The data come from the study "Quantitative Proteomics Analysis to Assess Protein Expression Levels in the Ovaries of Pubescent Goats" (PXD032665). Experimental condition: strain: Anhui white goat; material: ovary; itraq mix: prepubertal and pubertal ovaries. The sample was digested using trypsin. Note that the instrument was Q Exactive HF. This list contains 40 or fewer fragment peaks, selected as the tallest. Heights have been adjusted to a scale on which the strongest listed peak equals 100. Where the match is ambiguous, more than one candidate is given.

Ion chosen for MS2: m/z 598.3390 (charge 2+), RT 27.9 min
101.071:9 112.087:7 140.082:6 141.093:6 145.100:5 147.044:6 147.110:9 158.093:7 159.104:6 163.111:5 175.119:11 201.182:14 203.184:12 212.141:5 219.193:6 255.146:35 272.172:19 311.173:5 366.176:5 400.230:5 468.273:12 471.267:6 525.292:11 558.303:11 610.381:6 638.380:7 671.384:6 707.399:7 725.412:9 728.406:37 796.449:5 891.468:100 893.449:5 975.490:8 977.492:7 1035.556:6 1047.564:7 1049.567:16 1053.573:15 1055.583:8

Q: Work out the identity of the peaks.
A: y1 +R at 175.119; y2 +P at 272.172; y3 +Q at 400.230; y4 +A at 471.267; y5 +S at 558.303; y6 +L at 671.384; y7 +G at 728.406; b1 +(+304.21)-Y at 468.273; b2 +G at 525.292; b3 +L at 638.380; b4 +S at 725.412; b5 +A at 796.449; y1-NH3 at 158.093; y2-NH3 at 255.146; b4-H2O at 707.399; a3 at 610.381; imm(Q) at 101.071; imm(R-NH3) at 112.087

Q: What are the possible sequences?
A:
#1 (+304.21)-YGLSAQPR [0.99]